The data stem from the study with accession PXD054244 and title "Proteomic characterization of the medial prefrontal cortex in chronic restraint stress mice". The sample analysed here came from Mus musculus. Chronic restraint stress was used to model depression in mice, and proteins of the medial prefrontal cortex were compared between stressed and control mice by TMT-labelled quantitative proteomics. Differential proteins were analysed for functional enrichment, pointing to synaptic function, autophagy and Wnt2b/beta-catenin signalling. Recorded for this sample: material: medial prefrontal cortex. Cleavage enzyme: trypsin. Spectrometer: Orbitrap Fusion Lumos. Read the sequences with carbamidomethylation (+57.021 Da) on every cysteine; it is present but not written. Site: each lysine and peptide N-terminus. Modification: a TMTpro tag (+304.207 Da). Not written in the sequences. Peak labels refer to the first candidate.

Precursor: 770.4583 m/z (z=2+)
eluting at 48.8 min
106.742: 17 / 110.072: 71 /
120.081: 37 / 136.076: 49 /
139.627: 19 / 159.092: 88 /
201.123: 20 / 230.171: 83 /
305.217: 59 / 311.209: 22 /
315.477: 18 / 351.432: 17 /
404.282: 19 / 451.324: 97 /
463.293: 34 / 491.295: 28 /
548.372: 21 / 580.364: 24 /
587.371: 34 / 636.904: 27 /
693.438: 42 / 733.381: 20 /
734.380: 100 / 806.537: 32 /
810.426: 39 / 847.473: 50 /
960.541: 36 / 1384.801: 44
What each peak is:
| m/z | ion |
|---|---|
| 451.32 | y1 |
| 580.36 | y2 |
| 693.44 | y3 |
| 806.54 | y4 |
| 491.30 | b1 |
| 734.38 | b3 |
| 847.47 | b4 |
| 960.54 | b5 |
| 463.29 | a1 |
| 159.09 | imm. W |
| 305.22 | whole tag |
Peptide matches:
1) WQDILEK, tentative, 50%
2) WQDIIEK, tentative, 50%
Precursor neutral mass: 1538.902 Da